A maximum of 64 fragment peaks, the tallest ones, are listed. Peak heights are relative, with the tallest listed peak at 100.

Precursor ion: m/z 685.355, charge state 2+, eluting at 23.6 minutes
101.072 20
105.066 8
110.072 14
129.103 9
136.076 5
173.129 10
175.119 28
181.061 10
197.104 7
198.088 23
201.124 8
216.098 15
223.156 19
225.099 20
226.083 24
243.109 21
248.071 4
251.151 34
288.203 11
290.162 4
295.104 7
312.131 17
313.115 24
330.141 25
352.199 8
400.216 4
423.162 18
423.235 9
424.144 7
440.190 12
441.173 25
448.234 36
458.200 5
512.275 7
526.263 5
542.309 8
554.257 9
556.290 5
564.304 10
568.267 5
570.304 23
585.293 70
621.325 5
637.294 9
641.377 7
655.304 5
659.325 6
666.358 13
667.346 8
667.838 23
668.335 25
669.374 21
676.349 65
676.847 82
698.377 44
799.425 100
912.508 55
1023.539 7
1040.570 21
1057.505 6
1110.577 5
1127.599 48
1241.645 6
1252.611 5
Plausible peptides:
  QNSQLTLHC(cam)LR (firm, 99%)
Formula: C56H96N20O18S | Calculated mass: 1368.6932 Da | Explained intensity: 78% | Bond coverage: 10 of 10 | From protein: Cholinesterase 1-like (LOC116287350, A0A6P8HBL6) | Residues: 284-294 | Observed mass: 1368.695 Da | Order taken from the database: none
Interpreted peaks: 101.07: a1 | 110.07: imm H | 175.12: y1 | 198.09: int(SQ-H2O) | 216.10: int(SQ) | 223.16: int(LH-CO) | 225.10: b2-H2O | 226.08: b2-NH3 | 243.11: b2 | 251.15: int(LH) | 288.20: y2 | 312.13: b3-H2O | 313.12: b3-NH3 | 330.14: b3 | 352.20: int(TLH) | 400.22: y6^2 | 440.19: b4-H2O | 441.17: b4-NH3 | 448.23: y3 | 458.20: b4 | 512.28: y8-NH3^2 | 554.26: b5-NH3 | 564.30: y9^2 | 568.27: y4-NH3 | 585.29: y4 | 621.33: y10^2 | 655.30: b6-NH3 | 676.35: p-H2O^2 | 676.85: p-NH3^2 | 698.38: y5 | 799.43: y6 | 912.51: y7 | 1023.54: y8-NH3 | 1040.57: y8 | 1110.58: y9-NH3 | 1127.60: y9 | 1241.65: y10

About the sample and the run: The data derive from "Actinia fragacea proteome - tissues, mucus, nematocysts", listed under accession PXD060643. Species of origin: Actinia fragacea. Recorded for this sample: extract: SDT buffer protein extract, trypsin digest. Enzyme used for proteolysis: trypsin. Acquired on Q Exactive HF with HCD.